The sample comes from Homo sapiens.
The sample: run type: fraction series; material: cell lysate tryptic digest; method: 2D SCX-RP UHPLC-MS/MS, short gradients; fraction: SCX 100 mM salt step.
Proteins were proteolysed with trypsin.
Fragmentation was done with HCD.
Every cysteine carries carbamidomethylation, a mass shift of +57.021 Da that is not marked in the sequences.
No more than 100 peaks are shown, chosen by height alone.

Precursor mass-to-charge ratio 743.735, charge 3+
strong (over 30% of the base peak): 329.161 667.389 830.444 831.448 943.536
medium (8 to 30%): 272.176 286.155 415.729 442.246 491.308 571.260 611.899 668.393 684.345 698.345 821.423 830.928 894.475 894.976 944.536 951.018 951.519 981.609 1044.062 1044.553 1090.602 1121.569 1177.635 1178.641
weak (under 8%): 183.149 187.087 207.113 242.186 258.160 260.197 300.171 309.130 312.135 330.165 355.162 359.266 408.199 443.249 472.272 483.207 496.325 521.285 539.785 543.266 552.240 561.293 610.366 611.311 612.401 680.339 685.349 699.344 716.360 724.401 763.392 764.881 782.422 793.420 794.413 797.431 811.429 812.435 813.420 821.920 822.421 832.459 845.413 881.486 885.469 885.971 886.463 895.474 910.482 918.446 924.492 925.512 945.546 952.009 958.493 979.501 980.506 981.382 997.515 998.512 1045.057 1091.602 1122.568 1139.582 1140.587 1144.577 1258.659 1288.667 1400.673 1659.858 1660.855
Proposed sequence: [Carbamyl]-VWIKPGAEQSFLYGNHVLK
Estimated confidence: 99%
Not ruled out: none close
Modified residues: carbamylation on the N-terminus | Source protein: 60S ribosome subunit biogenesis protein NIP7 homolog (NIP7, Q9Y221) | Residues: 97-115 | Organism: Homo sapiens | Order taken from the database: G6-E8, Y13-G14, L18-K19
What each peak is: 830.44 (y7) | 943.54 (y8) | 667.39 (b5) | 329.16 (b2) | 831.45 (y7 isotope) | 1177.64 (y10) | 894.48 (y16(2+)) | 944.54 (y8 isotope) | 1090.60 (y9) | 894.98 (y16(2+) isotope) | 668.39 (b5 isotope) | 1121.57 (b10-18) | 442.25 (b3) | 1044.06 (y18(2+)) | 951.02 (y17(2+)) | 1178.64 (y10 isotope) | 951.52 (y17(2+) isotope) | 821.42 (y15-18(2+)) | 272.18 (WI-28 internal) | 415.73 (y7(2+)) | 355.16 (PGAE internal) | 821.92 (y15-18(2+) isotope) | 1660.86 (y15 isotope) | 242.19 (y2-18) | 1659.86 (y15) | 1091.60 (y9 isotope) | 408.20 (GNHV internal) | 1122.57 (b10-18 isotope) | 496.33 (y4) | 895.47 (y16(2+) 2nd isotope) | 330.17 (b2 isotope) | 1139.58 (b10) | 260.20 (y2) | 359.27 (y3) | 472.27 (y8(2+)) | 300.17 (WI internal) | 832.46 (y7 2nd isotope) | 561.29 (b10-18(2+)) | 885.97 (y16-18(2+) isotope) | 822.42 (y15-18(2+) 2nd isotope) | 945.55 (y8 2nd isotope) | 924.49 (b8) | 813.42 (y7-17) | 1288.67 (y11-17) | 309.13 (GNH internal) | 885.47 (y16-18(2+)) | 610.37 (y5) | 1140.59 (b10 isotope) | 443.25 (b3 isotope)